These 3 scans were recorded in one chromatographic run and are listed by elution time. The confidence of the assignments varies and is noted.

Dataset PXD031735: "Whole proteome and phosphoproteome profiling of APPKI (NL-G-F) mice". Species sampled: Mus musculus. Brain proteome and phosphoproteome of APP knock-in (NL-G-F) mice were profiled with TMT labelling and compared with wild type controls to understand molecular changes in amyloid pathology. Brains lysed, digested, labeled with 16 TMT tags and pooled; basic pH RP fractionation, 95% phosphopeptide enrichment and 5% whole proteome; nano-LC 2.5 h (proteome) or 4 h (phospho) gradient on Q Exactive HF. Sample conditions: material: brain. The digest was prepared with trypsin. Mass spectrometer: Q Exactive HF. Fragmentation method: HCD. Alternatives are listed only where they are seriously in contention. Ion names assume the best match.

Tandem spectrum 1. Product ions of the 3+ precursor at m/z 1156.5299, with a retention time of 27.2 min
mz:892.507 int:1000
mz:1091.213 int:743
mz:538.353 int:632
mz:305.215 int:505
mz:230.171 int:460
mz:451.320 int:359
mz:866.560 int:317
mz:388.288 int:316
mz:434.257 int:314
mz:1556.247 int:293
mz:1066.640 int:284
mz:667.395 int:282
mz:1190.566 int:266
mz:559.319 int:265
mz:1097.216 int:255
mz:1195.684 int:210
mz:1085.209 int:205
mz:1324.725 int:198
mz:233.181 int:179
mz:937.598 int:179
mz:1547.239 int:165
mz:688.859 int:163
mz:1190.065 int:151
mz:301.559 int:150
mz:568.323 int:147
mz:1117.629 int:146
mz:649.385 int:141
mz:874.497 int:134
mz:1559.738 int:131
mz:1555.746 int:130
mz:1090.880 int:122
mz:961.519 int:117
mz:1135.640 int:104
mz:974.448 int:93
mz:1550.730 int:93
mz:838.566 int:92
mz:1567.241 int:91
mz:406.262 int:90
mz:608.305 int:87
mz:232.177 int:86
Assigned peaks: 451.32 -> y1 | 538.35 -> y2 | 667.40 -> y3 | 892.51 -> y5 | 608.31 -> y7++ | 434.26 -> b1 | 866.56 -> b2 | 937.60 -> b3 | 1066.64 -> b4 | 1195.68 -> b5 | 1324.73 -> b6 | 649.39 -> y3-H2O | 874.50 -> y5-H2O | 1117.63 -> y7-H3PO4 | 559.32 -> y7-H3PO4++ | 688.86 -> y10-H3PO4++ | 406.26 -> a1 | 838.57 -> a2 | 305.22 -> intact tag
Peptide call: [TMTpro]-EK[TMTpro]AEEEGGS[Phospho]EEEGSDRS[Phospho]PQESK[TMTpro] as its M+1 isotope - highly likely
Modifications: a TMTpro tag on the N-terminus, a TMTpro tag on K2, phosphorylation on S9, phosphorylation on S17 and a TMTpro tag on K22 | Protein: Neurofilament medium polypeptide (Nefm, P08553) | Organism: Mus musculus

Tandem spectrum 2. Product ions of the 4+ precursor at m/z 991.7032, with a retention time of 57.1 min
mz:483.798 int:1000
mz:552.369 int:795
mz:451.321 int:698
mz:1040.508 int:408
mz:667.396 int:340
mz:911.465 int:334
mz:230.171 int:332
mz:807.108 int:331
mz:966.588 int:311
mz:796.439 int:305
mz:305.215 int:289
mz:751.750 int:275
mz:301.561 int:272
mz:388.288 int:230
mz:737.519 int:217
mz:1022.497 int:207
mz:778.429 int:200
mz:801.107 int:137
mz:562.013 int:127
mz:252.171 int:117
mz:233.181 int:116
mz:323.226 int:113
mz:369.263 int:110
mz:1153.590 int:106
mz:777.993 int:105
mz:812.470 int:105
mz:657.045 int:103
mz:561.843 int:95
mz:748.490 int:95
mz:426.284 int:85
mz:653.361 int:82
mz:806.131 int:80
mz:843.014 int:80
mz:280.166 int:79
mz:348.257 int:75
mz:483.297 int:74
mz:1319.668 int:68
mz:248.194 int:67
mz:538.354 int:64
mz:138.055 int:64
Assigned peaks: 451.32 -> y1 | 552.37 -> y2 | 667.40 -> y3 | 796.44 -> y4 | 911.47 -> y5 | 1040.51 -> y6 | 1153.59 -> y7 | 737.52 -> b1 | 369.26 -> b1++ | 426.28 -> b2++ | 966.59 -> b3 | 483.80 -> b3++ | 561.84 -> b5++ | 777.99 -> b6++ | 562.01 -> b7+++ | 778.43 -> y4-H2O | 1022.50 -> y6-H2O | 305.22 -> intact tag
Peptide call: [TMTpro]-K[TMTpro]NDGVK[TMTpro]ES[Phospho]S[Phospho]ES[Phospho]T[Phospho]NTTIEDEDTK[TMTpro] - less likely; else [TMTpro]-K[TMTpro]NDGVK[TMTpro]ES[Phospho]S[Phospho]ES[Phospho]TNT[Phospho]TIEDEDTK[TMTpro] - less likely; else [TMTpro]-K[TMTpro]NDGVK[TMTpro]ES[Phospho]SES[Phospho]T[Phospho]NT[Phospho]TIEDEDTK[TMTpro] - less likely; else [TMTpro]-K[TMTpro]NDGVK[TMTpro]ES[Phospho]S[Phospho]EST[Phospho]NT[Phospho]TIEDEDTK[TMTpro] - less likely
Localization is not certain.

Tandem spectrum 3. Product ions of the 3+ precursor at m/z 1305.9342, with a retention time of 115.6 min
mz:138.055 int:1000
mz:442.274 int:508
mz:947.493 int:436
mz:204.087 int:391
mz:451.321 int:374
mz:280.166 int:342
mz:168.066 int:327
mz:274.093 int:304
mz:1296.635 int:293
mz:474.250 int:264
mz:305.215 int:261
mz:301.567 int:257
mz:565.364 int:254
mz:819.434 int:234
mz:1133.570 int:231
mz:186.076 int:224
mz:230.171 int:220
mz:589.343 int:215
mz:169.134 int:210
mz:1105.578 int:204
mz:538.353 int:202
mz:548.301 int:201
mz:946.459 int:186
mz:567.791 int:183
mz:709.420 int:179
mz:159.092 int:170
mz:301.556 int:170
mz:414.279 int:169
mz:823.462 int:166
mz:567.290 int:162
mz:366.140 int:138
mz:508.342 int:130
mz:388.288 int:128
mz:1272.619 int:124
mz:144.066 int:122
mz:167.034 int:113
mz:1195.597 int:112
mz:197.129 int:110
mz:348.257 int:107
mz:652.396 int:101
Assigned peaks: 451.32 -> y1 | 508.34 -> y2 | 565.36 -> y3 | 652.40 -> y4 | 709.42 -> y5 | 823.46 -> y7 | 1195.60 -> y13 | 442.27 -> b1 | 589.34 -> b2 | 819.43 -> b4 | 947.49 -> b5 | 474.25 -> b5++ | 1133.57 -> b6 | 567.29 -> b6++ | 1296.64 -> b7 | 414.28 -> a1 | 1105.58 -> a6 | 1272.62 -> precursor-H3PO4+++ | 169.13 -> internal-PV-CO | 197.13 -> internal-PV | 159.09 -> imm W | 305.22 -> intact tag | 567.79 -> b6++ 13C
Peptide call: [TMTpro]-HFTEQWYPVTLPTGSGGSGGMGS[Phospho]GGGGGSGGGSGGK[TMTpro] as its M+2 isotope - less likely; else [TMTpro]-HFTEQWYPVTLPTGSGGS[Phospho]GGMGSGGGGGSGGGSGGK[TMTpro] as its M+2 isotope - less likely; else [TMTpro]-HFTEQWYPVTLPTGS[Phospho]GGSGGMGSGGGGGSGGGSGGK[TMTpro] as its M+2 isotope - less likely; else [TMTpro]-HFTEQWYPVT[Phospho]LPTGSGGSGGMGSGGGGGSGGGSGGK[TMTpro] as its M+2 isotope - less likely
Localization is not certain.